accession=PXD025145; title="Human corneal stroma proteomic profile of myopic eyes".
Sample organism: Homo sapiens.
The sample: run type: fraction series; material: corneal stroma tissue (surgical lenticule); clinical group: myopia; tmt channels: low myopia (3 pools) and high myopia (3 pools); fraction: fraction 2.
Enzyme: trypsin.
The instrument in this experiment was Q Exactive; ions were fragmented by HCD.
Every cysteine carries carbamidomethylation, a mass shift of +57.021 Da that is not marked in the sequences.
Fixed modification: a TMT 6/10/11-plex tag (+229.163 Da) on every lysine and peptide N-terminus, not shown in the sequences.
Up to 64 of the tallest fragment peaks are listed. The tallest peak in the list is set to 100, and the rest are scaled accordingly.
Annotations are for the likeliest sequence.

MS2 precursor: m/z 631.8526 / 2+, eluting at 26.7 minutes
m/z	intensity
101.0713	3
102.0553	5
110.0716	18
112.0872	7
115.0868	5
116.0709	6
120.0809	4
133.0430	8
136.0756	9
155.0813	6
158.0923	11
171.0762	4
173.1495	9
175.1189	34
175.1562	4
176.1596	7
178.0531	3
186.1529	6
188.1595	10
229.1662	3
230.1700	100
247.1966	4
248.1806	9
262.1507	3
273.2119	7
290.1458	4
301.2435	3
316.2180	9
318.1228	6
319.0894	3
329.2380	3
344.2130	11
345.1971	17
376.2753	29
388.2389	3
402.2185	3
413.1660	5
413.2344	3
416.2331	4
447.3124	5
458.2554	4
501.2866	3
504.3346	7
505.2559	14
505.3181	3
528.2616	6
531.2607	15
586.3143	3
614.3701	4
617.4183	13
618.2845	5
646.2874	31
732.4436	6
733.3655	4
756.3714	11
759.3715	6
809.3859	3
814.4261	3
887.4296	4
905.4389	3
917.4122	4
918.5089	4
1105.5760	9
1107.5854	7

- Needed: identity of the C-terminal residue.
  Lysine [K].

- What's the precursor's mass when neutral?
  It is 1261.691 Da, since (m/z − 1.00728) × 2 gives that value.

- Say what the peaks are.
  376.2753 (y1 +K), 504.3346 (y2 +Q), 617.4183 (y3 +L), 732.4436 (y4 +D), 918.5089 (y6 +AD), 345.1971 (b1 +D), 416.2331 (b2 +A), 531.2607 (b3 +D), 646.2874 (b4 +D), 759.3715 (b5 +L), 887.4296 (b6 +Q), 388.2389 (a2), 101.0713 (immonium Q), 230.1700 (intact tag)

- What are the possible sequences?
  DADDLQK 99%

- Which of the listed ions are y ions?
  y1, y2, y3, y4 and y6.